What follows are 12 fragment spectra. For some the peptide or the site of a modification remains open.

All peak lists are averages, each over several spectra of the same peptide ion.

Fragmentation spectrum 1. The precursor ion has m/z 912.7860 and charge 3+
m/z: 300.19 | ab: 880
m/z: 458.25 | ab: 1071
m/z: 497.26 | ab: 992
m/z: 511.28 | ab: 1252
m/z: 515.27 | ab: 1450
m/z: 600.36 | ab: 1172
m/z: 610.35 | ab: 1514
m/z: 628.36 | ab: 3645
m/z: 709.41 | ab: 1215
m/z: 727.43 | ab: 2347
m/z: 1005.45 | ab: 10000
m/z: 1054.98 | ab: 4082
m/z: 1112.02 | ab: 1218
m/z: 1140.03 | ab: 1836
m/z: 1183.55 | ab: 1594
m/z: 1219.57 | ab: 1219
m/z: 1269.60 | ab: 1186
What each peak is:
1005.45  y20++
1054.98  y21++
1140.03  y23++
1183.55  y24++
1269.60  y26++
300.19  b3
458.25  b5
515.27  b6
628.36  b7
727.43  b8
497.26  b6-H2O
610.35  b7-H2O
709.41  b8-H2O
600.36  a7
Peptide call: VVTASGIVPDLDVSDAASAADQSSHAPR
Conf.: 90%
Theoretical neutral mass: 2735.3362 Da

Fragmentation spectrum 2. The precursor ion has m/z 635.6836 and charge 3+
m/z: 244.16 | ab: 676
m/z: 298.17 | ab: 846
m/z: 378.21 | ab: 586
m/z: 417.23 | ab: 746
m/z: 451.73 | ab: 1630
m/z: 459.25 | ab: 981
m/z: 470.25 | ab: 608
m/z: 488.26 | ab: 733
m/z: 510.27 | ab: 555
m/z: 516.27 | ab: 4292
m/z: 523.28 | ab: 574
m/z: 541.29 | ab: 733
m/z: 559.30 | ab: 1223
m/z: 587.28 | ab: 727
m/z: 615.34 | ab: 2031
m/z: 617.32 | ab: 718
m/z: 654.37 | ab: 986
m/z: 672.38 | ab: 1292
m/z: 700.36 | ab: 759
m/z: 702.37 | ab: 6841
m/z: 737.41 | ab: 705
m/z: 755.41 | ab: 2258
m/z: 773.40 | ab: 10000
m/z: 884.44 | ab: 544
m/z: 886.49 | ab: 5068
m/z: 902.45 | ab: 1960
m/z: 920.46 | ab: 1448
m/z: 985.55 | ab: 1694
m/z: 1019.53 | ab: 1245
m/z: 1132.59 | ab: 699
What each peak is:
244.16  y2
459.25  y5
516.27  y6
615.34  y7
702.37  y8
773.40  y9
886.49  y10
985.55  y11
617.32  y13++
417.23  b4
488.26  b5
559.30  b6
672.38  b7
920.46  b9
1019.53  b10
298.17  b3-H2O
470.25  b5-H2O
541.29  b6-H2O
654.37  b7-H2O
755.41  b8-H2O
902.45  b9-H2O
Peptide call: TTLTAALTM(ox)VLASVGGSAPK
Conf.: 99%
Theoretical neutral mass: 1904.0289 Da

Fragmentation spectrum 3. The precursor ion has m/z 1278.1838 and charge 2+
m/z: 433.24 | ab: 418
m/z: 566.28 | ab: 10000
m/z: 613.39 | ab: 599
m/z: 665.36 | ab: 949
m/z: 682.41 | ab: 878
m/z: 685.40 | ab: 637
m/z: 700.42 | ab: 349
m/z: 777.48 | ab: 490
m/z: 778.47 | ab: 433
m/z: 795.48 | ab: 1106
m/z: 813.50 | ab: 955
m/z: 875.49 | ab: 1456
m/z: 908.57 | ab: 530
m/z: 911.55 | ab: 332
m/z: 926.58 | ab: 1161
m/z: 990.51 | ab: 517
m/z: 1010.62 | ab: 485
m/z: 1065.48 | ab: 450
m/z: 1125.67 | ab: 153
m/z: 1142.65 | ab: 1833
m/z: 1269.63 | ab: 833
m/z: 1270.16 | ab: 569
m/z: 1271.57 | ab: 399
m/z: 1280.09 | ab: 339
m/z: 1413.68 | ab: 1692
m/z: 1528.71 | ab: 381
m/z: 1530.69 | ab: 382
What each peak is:
566.28  y5
665.36  y6
875.49  y8
990.51  y9
1413.68  y13
1528.71  y14
613.39  b6
700.42  b7
813.50  b8
926.58  b9
1142.65  b11
682.41  b7-H2O
795.48  b8-H2O
908.57  b9-H2O
1269.63  prec-NH3++
1270.16  prec-NH3++ 13C
Peptide call: VLLSISSLLTDPNPDDPLVPEIAH
Conf.: 90%
Theoretical neutral mass: 2554.3530 Da

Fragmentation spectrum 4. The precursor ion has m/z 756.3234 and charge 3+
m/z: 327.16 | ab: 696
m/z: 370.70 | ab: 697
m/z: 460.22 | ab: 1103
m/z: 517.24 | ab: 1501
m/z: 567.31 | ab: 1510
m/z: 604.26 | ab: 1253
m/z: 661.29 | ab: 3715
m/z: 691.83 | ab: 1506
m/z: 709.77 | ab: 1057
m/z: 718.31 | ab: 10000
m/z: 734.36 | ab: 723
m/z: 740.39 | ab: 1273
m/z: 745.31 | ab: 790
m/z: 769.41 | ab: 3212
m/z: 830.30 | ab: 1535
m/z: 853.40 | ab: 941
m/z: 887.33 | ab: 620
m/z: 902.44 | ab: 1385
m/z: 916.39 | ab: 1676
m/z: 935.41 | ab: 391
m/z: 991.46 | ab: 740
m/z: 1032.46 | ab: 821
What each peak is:
460.22  y6
517.24  y7
661.29  y9
718.31  y10
830.30  b8
887.33  b9
Peptide call: VDNGDDDVGGFGGGSSLGGSGGGGGGR
Conf.: 90%
Theoretical neutral mass: 2265.9483 Da

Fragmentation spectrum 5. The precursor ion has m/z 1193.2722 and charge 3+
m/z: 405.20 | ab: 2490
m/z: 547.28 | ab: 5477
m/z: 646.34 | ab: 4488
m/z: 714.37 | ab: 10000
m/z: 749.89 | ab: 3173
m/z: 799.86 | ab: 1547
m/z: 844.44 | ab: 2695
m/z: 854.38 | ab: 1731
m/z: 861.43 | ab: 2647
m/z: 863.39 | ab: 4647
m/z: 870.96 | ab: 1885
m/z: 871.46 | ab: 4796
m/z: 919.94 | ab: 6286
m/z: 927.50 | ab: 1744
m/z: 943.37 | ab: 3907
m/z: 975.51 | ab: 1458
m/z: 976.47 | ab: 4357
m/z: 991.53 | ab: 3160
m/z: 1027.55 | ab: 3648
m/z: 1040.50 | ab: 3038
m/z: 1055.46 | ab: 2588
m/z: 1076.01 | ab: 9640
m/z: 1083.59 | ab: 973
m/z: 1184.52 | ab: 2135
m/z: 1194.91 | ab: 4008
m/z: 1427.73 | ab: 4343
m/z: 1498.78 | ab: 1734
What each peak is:
405.20  y5
547.28  y7
646.34  y8
861.43  y10
1427.73  y15
714.37  y15++
1498.78  y16
749.89  y16++
1055.46  b9
1184.52  b10
Peptide call: YDGSYEQVLETQIAGAIIQAPQLDINTVAAGGGSK
Conf.: 60%

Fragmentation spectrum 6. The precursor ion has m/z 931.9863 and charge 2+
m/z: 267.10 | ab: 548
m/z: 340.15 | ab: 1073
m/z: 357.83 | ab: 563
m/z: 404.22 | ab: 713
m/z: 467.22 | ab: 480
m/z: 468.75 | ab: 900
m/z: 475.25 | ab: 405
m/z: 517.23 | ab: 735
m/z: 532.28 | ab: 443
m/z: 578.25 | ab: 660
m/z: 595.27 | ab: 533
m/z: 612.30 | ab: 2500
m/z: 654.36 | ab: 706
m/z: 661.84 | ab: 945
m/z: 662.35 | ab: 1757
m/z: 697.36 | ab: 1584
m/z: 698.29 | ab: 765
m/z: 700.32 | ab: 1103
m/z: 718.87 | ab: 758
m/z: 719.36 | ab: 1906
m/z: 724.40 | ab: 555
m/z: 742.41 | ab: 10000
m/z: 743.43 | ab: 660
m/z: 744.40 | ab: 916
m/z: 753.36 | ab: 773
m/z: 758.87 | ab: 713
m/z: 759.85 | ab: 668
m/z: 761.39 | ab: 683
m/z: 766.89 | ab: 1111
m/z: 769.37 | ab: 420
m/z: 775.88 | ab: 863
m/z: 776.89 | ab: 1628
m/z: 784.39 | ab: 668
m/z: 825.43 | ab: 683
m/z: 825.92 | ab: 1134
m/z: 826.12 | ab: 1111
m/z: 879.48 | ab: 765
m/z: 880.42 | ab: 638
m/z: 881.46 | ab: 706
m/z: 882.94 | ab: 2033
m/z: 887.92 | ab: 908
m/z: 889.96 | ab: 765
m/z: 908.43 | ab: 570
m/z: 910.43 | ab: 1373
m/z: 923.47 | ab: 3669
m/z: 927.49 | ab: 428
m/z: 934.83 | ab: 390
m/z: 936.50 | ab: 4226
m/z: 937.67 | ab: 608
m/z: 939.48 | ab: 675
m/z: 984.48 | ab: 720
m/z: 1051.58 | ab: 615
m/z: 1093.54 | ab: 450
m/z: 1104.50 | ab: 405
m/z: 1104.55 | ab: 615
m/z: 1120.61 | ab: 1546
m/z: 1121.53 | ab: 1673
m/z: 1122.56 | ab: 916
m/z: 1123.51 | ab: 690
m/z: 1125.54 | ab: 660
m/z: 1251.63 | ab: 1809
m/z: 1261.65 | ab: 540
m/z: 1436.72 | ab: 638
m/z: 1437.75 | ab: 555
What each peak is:
404.22  y4
475.25  y5
532.28  y6
742.41  y8
879.48  y9
936.50  y10
468.75  y10++
1120.61  y12
1251.63  y13
661.84  y14++
1436.72  y16
718.87  y16++
775.88  y17++
825.43  y18++
612.30  b7
927.49  b10
984.48  b11
1121.53  b12
724.40  y8-H2O
766.89  y17-H2O++
467.22  b5-NH3
595.27  b7-NH3
910.43  b10-NH3
1104.55  b12-NH3
1093.54  a12
923.47  prec-NH3++
743.43  y8 13C
825.92  y18++ 13C
1437.75  y16 13C
Peptide call: VNVNGGAMALGHPLGATGAR
Conf.: 99%
Theoretical neutral mass: 1861.9581 Da

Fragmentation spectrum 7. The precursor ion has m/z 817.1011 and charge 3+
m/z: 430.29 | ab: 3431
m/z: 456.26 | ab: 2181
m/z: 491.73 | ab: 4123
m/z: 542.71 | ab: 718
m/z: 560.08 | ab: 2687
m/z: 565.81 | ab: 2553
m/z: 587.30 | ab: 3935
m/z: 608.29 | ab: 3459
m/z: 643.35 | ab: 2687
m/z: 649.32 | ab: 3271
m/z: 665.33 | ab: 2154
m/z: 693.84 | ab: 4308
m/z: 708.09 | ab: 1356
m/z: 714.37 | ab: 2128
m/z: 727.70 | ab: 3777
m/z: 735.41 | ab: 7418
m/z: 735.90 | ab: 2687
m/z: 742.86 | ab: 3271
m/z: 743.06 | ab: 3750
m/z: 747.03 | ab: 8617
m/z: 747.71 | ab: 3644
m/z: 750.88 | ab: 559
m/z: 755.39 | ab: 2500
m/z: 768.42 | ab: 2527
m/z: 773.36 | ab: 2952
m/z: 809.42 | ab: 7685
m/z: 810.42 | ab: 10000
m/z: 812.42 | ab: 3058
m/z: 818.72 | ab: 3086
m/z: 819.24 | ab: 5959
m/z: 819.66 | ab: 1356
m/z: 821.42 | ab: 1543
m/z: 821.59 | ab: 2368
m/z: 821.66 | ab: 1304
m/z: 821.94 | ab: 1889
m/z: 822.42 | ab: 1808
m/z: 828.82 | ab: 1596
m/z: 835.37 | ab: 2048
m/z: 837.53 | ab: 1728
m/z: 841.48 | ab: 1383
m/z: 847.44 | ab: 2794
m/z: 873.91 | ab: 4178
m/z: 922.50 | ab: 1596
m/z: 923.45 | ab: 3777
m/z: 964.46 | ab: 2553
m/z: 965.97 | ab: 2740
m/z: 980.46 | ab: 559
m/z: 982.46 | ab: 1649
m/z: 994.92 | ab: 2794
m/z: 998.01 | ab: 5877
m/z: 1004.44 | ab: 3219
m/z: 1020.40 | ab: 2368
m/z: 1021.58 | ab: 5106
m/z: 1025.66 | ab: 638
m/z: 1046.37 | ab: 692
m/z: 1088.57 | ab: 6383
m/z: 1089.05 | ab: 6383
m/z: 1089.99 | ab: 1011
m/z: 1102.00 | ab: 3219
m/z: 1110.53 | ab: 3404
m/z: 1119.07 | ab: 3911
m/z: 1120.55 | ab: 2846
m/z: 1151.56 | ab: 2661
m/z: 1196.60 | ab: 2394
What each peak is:
809.42  y7
922.50  y8
1021.58  y9
735.41  y13++
847.44  y15++
1119.07  y19++
456.26  b4
980.46  b8
1088.57  b19++
1110.53  y19-NH3++
1196.60  b10-H2O
755.39  b13-H2O++
735.90  y13++ 13C
Peptide call: VIGWYHSHPHITVLPSHVDVR
Conf.: 90%
Theoretical neutral mass: 2448.2815 Da

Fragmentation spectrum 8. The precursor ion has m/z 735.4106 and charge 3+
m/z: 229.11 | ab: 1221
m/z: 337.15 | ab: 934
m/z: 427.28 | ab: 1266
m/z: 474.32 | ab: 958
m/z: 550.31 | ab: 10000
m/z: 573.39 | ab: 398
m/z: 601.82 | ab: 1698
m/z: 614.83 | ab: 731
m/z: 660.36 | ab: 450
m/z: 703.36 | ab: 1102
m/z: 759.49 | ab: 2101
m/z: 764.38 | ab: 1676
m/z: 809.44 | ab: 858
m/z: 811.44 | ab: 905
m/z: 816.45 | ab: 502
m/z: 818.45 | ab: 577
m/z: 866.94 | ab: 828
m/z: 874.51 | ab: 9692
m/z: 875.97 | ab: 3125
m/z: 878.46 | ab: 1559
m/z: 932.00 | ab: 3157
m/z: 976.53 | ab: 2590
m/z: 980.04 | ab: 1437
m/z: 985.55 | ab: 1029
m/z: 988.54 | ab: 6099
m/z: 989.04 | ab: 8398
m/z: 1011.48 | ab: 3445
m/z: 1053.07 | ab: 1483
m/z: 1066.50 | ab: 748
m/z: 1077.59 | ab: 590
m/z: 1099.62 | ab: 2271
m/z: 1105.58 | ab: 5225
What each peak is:
474.32  y4
573.39  y5
759.49  y7
874.51  y8
1099.62  y10
550.31  y10++
614.83  y11++
932.00  y17++
988.54  y18++
1053.07  y19++
229.11  b2
764.38  b7
976.53  b9
1105.58  b10
601.82  b11++
985.55  y9-NH3
809.44  y15-NH3++
866.94  y16-NH3++
980.04  y18-NH3++
427.28  internal VLLT
989.04  y18++ 13C
Peptide call: VELIDGHIVEPQN(deam)SVVLLTK
Conf.: 98%
Theoretical neutral mass: 2203.2100 Da

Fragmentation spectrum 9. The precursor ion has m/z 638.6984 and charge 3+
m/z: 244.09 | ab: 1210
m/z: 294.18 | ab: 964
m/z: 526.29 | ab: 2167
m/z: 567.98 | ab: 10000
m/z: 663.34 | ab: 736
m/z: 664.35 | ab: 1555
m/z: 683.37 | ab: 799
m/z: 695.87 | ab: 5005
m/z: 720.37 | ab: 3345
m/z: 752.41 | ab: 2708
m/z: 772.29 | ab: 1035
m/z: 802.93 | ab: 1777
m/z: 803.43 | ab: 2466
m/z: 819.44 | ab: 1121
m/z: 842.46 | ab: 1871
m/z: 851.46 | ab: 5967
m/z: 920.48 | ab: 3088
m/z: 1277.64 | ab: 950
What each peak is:
526.29  y5
663.34  y6
720.37  y7
819.44  y8
920.48  y9
1277.64  y13
695.87  y14++
752.41  y15++
802.93  y16++
851.46  y17++
567.98  y17+++
842.46  y17-H2O++
803.43  y16++ 13C
Peptide call: VLPTIIGSNVTVGHSAVLH
Conf.: 99%
Theoretical neutral mass: 1913.0734 Da

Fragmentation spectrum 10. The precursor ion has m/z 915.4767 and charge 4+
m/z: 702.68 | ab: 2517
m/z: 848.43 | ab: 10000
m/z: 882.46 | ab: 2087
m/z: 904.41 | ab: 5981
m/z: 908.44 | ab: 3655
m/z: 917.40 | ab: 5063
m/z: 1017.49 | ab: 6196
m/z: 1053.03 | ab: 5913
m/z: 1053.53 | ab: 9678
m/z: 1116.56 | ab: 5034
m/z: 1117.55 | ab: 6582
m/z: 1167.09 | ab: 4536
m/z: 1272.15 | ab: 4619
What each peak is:
1053.03  y20++
1117.55  y21++
1167.09  y22++
1272.15  y24++
848.43  y24+++
904.41  b9
1017.49  b10
1116.56  b11
1053.53  y20++ 13C
Peptide call: YAAIAQDNGLVPIVEPEILLDGDHGIEGALEVAEK
Conf.: 60%

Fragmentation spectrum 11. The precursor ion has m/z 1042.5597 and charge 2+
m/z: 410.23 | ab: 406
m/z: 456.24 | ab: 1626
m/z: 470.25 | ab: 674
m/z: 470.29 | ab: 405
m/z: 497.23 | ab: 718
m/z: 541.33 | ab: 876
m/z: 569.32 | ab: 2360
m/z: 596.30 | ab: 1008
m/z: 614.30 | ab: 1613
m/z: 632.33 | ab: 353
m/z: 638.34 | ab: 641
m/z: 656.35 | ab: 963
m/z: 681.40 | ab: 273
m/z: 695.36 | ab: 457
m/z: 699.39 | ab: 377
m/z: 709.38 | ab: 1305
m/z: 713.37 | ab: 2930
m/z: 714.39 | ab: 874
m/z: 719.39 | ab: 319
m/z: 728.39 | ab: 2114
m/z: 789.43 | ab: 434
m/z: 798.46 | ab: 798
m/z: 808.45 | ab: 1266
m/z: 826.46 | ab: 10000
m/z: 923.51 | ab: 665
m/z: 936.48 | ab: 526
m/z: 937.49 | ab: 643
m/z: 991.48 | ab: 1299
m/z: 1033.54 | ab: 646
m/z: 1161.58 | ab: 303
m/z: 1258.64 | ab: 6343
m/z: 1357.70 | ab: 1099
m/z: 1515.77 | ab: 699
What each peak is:
789.43  y7
991.48  y9
1161.58  y11
1258.64  y12
1357.70  y13
1515.77  y15
936.48  y19++
456.24  b5
569.32  b6
656.35  b7
826.46  b9
923.51  b10
638.34  b7-H2O
709.38  b8-H2O
808.45  b9-H2O
541.33  a6
798.46  a9
1033.54  prec-H2O++
Peptide call: VIGGEISAVPGISDALEDTIK
Conf.: 90%
Theoretical neutral mass: 2083.1049 Da

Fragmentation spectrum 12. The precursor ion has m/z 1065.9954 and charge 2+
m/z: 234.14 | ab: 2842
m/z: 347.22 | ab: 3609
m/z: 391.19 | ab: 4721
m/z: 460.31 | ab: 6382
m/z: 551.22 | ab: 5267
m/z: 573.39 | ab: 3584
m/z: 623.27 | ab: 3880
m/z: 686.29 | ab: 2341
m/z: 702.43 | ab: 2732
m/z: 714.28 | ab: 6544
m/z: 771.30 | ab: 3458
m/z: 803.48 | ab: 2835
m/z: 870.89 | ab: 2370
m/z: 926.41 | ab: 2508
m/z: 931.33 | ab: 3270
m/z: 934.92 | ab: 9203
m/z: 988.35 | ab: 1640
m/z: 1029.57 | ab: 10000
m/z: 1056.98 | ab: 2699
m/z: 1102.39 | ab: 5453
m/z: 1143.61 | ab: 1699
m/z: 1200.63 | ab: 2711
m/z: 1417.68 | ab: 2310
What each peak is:
234.14  y2
347.22  y3
460.31  y4
573.39  y5
702.43  y6
803.48  y7
1029.57  y9
1143.61  y10
1200.63  y11
1417.68  y13
870.89  y15++
934.92  y16++
391.19  b3
551.22  b4
714.28  b5
771.30  b6
931.33  b7
988.35  b8
1102.39  b9
926.41  y16-NH3++
686.29  a5
1056.98  prec-H2O++
Peptide call: YVQC(cam)YGC(cam)GNPETEILISK
Conf.: 99%
Theoretical neutral mass: 2129.9762 Da | Protein: Eukaryotic translation initiation factor 5 (EIF5, P55876) | Taxon: Zea mays

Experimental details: Sample origin: Zea mays. Fragmentation = CID.